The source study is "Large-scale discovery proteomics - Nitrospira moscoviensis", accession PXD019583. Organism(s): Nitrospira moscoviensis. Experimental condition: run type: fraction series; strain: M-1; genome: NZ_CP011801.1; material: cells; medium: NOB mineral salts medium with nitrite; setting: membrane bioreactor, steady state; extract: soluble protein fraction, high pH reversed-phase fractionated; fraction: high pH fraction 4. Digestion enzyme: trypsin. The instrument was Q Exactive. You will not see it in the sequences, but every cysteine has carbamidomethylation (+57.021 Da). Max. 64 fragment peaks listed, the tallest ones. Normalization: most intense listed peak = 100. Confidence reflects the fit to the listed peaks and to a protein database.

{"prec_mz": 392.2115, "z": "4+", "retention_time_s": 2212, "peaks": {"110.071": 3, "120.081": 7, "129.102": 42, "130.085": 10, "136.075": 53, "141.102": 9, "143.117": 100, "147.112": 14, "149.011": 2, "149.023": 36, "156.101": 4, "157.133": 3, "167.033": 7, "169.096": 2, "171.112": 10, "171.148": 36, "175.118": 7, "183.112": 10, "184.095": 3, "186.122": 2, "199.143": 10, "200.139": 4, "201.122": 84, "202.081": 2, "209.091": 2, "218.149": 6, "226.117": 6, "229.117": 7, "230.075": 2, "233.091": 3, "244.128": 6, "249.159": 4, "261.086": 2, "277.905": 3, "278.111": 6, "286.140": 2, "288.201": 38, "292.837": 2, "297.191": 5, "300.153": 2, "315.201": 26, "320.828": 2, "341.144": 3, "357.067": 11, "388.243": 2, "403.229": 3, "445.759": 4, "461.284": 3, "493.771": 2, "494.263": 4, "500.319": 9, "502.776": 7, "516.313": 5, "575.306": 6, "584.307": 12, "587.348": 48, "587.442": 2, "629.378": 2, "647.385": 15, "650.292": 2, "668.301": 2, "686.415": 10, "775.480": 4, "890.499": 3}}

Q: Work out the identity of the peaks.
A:
  147.112 y(1)+ +K
  218.149 y(2)+ +A
  315.201 y(3)+ +P
  500.319 y(5)+ +GK
  647.385 y(6)+ +F
  775.480 y(7)+ +K
  388.243 y(7)++
  890.499 y(8)+ +D
  445.759 y(8)++
  502.776 y(9)++ +N
  584.307 y(10)++ +Y
  171.112 b(2)+ +GI
  286.140 b(3)+ +D
  129.102 y(1)-H2O+
  130.085 y(1)-NH3+
  200.139 y(2)-H2O+
  201.122 y(2)-NH3+
  297.191 y(3)-H2O+
  493.771 y(9)-H2O++
  494.263 y(9)-NH3++
  575.306 y(10)-H2O++
  143.117 a(2)+
  141.102 PA-CO internal
  169.096 PA internal
  186.122 GK internal
  202.081 ND-CO internal
  229.117 ID internal
  230.075 ND internal
  244.128 DK internal
  278.111 YN internal
  461.284 KFGK internal
  120.081 immonium F
  136.075 immonium Y

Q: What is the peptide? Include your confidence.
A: GIDLYNDKFGKPAK
ID confidence: very strong
Other possibilities: none in contention

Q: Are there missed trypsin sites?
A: 1 found, after K8.

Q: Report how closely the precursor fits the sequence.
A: Computed m/z 392.2135, giving -5.1 ppm error.

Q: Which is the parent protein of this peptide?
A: Putative octaheme cytochrome c (NITMOv2_1281, A0A0K2GA08), residues 346 to 359.

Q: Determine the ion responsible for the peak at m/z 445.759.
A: The ion observed at m/z 445.759 is y(8)++. It represents the last 8 residues (DKFGKPAK), charge 2+.